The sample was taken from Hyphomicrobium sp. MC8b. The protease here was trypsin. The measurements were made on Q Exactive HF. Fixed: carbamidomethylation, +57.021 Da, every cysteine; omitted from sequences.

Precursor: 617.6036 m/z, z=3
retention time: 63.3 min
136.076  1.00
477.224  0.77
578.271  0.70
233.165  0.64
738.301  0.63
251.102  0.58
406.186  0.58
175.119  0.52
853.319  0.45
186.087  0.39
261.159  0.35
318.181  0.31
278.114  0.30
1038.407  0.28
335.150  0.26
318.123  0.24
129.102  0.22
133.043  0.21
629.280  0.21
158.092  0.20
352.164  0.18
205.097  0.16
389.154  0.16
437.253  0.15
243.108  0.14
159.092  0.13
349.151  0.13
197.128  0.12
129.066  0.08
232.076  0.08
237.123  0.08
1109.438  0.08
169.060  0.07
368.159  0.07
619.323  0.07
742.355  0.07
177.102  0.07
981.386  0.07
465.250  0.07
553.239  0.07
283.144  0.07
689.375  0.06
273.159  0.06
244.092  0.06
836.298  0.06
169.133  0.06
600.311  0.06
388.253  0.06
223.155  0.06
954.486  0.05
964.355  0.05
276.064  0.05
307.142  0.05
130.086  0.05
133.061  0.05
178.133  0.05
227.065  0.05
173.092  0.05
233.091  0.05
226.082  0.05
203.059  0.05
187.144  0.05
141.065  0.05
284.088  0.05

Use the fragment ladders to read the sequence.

The precursor ion (m/z 617.6036, charge 3+) has a neutral mass of 1849.789 Da.

For the y series, read from the C-terminus and start from water plus a proton (19.018):
y1 175.119: +156.101 = R
y2 335.150: +160.031 = C(+57.02)
y3 406.186: +71.036 = A
y4 477.224: +71.038 = A
y5 578.271: +101.047 = T
y6 738.301: +160.030 = C(+57.02)
y8 981.386: +243.085 = a gap that fits D + Q, or E + N, or G + W (order open)
y9 1038.407: +57.021 = G
y10 1109.438: +71.031 = A
Last y ion to whole peptide (MH+): 741.36 = residues not identified by this step

Take a proton (1.007) as the start and read the b series from the N-terminus:
b2 261.159: +260.152 = a gap that fits F + L/I (order open)
b3 318.181: +57.022 = G
b4 465.250: +147.069 = F
b6 742.355: +277.105 = a gap that fits N + Y (order open)

That gives <260.152>GF<277.105>AG<243.085>CTAACR; these steps do not settle the rest.

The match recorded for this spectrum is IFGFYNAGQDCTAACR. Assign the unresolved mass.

- IF: calculated 260.152, observed 260.152
- YN: calculated 277.106, observed 277.105
- QD: calculated 243.086, observed 243.085
The whole peptide comes to 1849.788 Da, against 1849.789 measured.

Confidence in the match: 99%
Identified fragments: 175.119 y1 +R | 335.150 y2 +C | 406.186 y3 +A | 477.224 y4 +A | 578.271 y5 +T | 738.301 y6 +C | 981.386 y8 +QD | 1038.407 y9 +G | 1109.438 y10 +A | 261.159 b2 +IF | 318.181 b3 +G | 465.250 b4 +F | 742.355 b6 +YN | 158.092 y1-NH3 | 318.123 y2-NH3 | 836.298 y7-NH3 | 964.355 y8-NH3 | 233.165 a2 | 437.253 a4 | 129.066 internal AG | 173.092 internal TA | 177.102 internal FG-CO | 186.087 internal NA | 205.097 internal FG | 232.076 internal AC | 243.108 internal NAG | 244.092 internal QD | 276.064 internal DC | 278.114 internal YN | 349.151 internal YNA | 352.164 internal FGF | 368.159 internal GFY | 133.043 C(cam) immonium | 136.076 Y immonium